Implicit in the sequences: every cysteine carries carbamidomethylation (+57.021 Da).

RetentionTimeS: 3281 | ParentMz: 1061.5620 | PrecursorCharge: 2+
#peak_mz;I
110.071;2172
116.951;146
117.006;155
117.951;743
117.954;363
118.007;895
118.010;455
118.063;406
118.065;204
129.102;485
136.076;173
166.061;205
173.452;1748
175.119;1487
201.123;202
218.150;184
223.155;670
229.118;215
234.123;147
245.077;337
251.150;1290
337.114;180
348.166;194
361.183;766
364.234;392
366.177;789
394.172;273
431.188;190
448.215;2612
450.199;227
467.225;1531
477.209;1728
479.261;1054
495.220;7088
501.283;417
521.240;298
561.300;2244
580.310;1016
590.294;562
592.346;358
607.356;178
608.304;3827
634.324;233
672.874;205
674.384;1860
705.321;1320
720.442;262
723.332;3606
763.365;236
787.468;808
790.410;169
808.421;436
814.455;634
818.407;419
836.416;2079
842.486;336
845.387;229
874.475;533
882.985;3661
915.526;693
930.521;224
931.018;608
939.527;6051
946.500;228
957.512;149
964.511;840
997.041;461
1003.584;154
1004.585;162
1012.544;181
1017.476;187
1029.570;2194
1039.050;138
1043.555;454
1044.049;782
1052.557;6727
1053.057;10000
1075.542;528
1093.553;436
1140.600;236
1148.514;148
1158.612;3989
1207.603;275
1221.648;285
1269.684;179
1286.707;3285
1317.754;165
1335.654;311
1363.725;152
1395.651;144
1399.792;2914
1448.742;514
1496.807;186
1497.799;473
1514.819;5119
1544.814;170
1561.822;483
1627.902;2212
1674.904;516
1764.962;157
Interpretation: EDIHIDLKENQIIISGER
Chance of being right: 70%
Lower-ranked matches: EDIHIDLKENQLIISGER 30%
Observed mass: 2121.109 Da
Identified fragments, assuming the first: 110.071 is imm(H) | 175.119 is y1 | 201.123 is internal-IS | 223.155 is internal-IH-CO | 229.118 is internal-DI | 245.077 is b2 | 251.150 is internal-IH | 361.183 is y3 | 364.234 is internal-IHI | 366.177 is internal-DIH | 431.188 is y4-NH3 | 448.215 is y4 | 467.225 is a4 | 477.209 is b4-H2O | 479.261 is internal-DIHI | 495.220 is b4 | 561.300 is y5 | 580.310 is a5 | 590.294 is b5-H2O | 608.304 is b5 | 674.384 is y6 | 705.321 is b6-H2O | 723.332 is b6 | 787.468 is y7 | 808.421 is a7 | 814.455 is y14++ | 818.407 is b7-H2O | 836.416 is b7 | 874.475 is y15-NH3++ | 882.985 is y15++ | 915.526 is y8 | 930.521 is y16-H2O++ | 931.018 is y16-NH3++ | 939.527 is y16++ | 946.500 is b8-H2O | 964.511 is b8 | 997.041 is y17++ | 1012.544 is y9-NH3 | 1029.570 is y9 | 1052.557 is precursor-H2O++ | 1053.057 is precursor-NH3++ | 1075.542 is b9-H2O | 1093.553 is b9 | 1140.600 is y10-H2O | 1158.612 is y10 | 1207.603 is b10 | 1269.684 is y11-NH3 | 1286.707 is y11 | 1335.654 is b11 | 1399.792 is y12 | 1448.742 is b12 | 1496.807 is y13-H2O | 1497.799 is y13-NH3 | 1514.819 is y13 | 1561.822 is b13 | 1627.902 is y14 | 1674.904 is b14 | 1764.962 is y15

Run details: Species in the dataset: Sulfurospirillum multivorans and Sulfurospirillum cavolei NBRC 109482. Conditions of this sample: material: cells; extract: crude extract, short SDS gel cleanup. Cleaved with trypsin. Run on Orbitrap Fusion, fragmented with HCD.